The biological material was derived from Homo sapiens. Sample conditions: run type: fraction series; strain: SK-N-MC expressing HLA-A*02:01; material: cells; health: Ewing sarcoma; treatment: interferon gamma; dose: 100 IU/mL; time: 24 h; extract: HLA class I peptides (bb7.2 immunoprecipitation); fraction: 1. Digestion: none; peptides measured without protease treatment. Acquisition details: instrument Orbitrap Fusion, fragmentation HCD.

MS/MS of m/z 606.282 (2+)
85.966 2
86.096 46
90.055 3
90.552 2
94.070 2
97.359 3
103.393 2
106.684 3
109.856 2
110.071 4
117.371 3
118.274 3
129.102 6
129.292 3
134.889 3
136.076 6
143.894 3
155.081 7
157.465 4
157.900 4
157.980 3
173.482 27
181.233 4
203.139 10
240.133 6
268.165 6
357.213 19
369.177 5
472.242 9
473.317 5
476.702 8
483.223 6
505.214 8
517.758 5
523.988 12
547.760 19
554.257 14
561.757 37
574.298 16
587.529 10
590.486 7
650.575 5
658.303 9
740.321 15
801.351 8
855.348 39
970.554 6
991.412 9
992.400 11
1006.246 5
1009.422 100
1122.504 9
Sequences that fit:
1. [-17.0265]-QKENAGEDPGLA [99%]
Chemical formula: C50H78N14O21 | Calculated monoisotopic mass: 1210.5466 Da | Intensity explained: 67% | Cleavages seen: 9 of 11 | From protein: Dermcidin (DCD, P81605) | Species: Homo sapiens | Precursor neutral mass: 1210.549 Da | Residues the ladder does not order: Q1-K2, G6-E7
Peak identities:
y1 +A: 90.055
y2 +L: 203.139
y4 +PG: 357.213
y5 +D: 472.242
y7 +GE: 658.303
b2 +[-17.0265]-QK: 240.133
b3 +E: 369.177
b4 +N: 483.223
b5 +A: 554.257
b7 +GE: 740.321
b8 +D: 855.348
b9^2+ +P: 476.702
b10 +G: 1009.422
b10^2+: 505.214
b11 +L: 1122.504
b11^2+: 561.757
b10-H2O: 991.412
b10-NH3: 992.400
int. PG: 155.081
int. PGL: 268.165
immonium L/I: 86.096